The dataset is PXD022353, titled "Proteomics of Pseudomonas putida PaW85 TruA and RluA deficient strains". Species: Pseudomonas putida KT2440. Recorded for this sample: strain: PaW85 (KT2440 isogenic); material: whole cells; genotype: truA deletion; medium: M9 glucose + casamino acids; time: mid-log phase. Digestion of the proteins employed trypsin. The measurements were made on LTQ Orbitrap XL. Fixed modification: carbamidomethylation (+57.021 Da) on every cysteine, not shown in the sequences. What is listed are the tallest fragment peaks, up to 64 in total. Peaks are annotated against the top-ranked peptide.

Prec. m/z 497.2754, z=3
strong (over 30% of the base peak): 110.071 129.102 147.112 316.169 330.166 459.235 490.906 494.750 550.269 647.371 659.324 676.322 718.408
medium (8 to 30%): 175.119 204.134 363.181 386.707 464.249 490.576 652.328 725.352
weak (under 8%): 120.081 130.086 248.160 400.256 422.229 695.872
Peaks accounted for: {"y1 +K": 147.112, "y2 +T": 248.160, "y7": 647.371, "y8 +A": 718.408, "y14^2": 695.872, "y14^3": 464.249, "b6": 659.324, "b6^2": 330.166, "b7^2 +L": 386.707, "b8^2 +A": 422.229, "y1-NH3": 130.086, "a2": 129.102, "H immonium": 110.071}
Proposed peptide: VGHDLHLAASVAATK
Chance of being right: 0.90
Theoretical neutral mass: 1488.8049 Da
Precursor error: -0.3 ppm
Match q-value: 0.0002
Protein's organism: Pseudomonas putida
Neutral mass: 1488.804 Da
Residues whose order the peaks leave open: G2-H6, A9-A13